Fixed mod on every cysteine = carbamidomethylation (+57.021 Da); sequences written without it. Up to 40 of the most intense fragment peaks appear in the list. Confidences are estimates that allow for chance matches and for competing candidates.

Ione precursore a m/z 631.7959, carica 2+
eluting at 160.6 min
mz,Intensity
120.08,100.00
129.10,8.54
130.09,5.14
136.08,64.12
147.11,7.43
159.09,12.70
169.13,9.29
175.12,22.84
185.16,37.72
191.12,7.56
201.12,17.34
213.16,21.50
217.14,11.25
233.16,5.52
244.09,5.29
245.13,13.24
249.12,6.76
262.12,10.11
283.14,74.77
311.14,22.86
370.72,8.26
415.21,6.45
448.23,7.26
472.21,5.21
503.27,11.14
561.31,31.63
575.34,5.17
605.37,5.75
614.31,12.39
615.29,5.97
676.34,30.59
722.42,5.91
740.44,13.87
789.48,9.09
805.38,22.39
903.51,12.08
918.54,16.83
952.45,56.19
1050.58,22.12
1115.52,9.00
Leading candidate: FYFEN[+0.9840]LWSR
Reliability: high, 99%
Modified residues: deamidation on N5; Formula: C62H79N13O16; Calculated monoisotopic mass: 1261.5768 Da; Mass error: +0.4 ppm; Taxon: Homo sapiens; Precursor neutral mass: 1261.577 Da; Stretches of unproven order: W7-S8
Peaks accounted for: 175.12 y1 +R, 448.23 y3 +WS, 561.31 y4 +L, 676.34 y5 +N[+0.9840], 805.38 y6 +E, 952.45 y7 +F, 1115.52 y8 +Y, 311.14 b2 +FY, 283.14 a2, 120.08 Imm-F, 136.08 Imm-Y, 159.09 Imm-W

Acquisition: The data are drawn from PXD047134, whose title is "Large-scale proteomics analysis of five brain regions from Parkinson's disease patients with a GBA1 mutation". The sample was obtained from Homo sapiens. Experimental condition: material: brain tissue; clinical group: idiopathic Parkinson's disease. Digest: trypsin. Instrument = Q Exactive HF; fragmentation = HCD.